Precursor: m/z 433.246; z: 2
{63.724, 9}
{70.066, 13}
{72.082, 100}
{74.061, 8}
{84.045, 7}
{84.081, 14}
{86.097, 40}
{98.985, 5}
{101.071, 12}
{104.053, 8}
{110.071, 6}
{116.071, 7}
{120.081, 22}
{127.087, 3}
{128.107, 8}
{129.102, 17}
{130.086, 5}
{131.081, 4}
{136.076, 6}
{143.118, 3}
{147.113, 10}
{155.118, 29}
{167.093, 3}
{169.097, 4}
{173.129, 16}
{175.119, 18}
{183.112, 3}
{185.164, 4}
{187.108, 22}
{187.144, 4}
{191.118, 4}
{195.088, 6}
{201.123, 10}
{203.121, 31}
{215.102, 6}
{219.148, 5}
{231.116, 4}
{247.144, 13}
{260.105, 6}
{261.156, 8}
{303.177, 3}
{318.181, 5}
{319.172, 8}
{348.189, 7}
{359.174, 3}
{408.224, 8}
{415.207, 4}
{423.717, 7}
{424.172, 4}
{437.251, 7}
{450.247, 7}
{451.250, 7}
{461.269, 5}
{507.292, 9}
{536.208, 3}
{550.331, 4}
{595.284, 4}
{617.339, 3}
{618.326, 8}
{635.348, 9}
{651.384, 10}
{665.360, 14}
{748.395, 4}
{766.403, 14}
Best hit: VTGFLGSGK
P(correct): 90%
Could also be: none
PTMs: none; Formula: C39H64N10O12; Intensity explained: 48%; Bond coverage: 5 of 8; Observed mass: 864.477 Da
Matched peaks: immonium V = 72.082; immonium T = 74.061; immonium K-NH3 = 84.081; immonium L/I = 86.097; immonium F = 120.081; y1-H2O = 129.102; y1-NH3 = 130.086; y1 = 147.113; a2 = 173.129; b2-H2O = 183.112; y2-NH3 = 187.108; b2 = 201.123; GFL internal = 318.181; y4 = 348.189; y5 = 461.269; y7 = 665.360; y8-H2O = 748.395; y8 = 766.403

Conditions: The proteins were cleaved with trypsin. Fragmentation was carried out by HCD, with Q Exactive as the instrument.